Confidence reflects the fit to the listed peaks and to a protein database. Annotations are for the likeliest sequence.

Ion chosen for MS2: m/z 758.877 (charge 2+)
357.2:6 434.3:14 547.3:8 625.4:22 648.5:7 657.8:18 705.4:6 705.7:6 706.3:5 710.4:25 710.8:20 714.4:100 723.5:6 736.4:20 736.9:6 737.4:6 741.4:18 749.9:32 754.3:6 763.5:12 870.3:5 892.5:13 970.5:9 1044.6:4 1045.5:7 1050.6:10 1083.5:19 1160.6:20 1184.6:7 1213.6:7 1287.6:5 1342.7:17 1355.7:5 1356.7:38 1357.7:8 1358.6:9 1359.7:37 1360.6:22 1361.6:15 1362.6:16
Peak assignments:
m/z 749.9: precursor-H2O++
m/z 625.4: y5+
m/z 736.4: y6-H2O+
m/z 1083.5: y9+
m/z 1342.7: b9+
m/z 434.3: b1+
m/z 892.5: b5+
m/z 763.5: b4+
m/z 1050.6: b7+
m/z 970.5: y8+
m/z 547.3: b2+
m/z 1213.6: b8+
m/z 648.5: b3+
m/z 754.3: y6+
Candidate: (tmtpro)-ELTDESAYER
Confidence: almost certain, 99%
Next best: -
Modified residues: a TMTpro tag on the N-terminus | Theoretical neutral mass: 1515.7378 Da | Matched intensity: 31% | Protein: Uncharacterized protein (KY5_5356c, A0A291QFW2) | Observed mass: 1515.739 Da

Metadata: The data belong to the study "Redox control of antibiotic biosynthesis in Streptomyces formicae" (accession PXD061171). Sample from Streptomyces formicae. Sample details: material: whole-cell biomass; medium: SFM agar; time: 5 days growth. Proteolysis: trypsin. Fragmentation by CID; spectra measured on Orbitrap Eclipse. Fragments were measured at unit resolution, so match them within 0.5 m/z.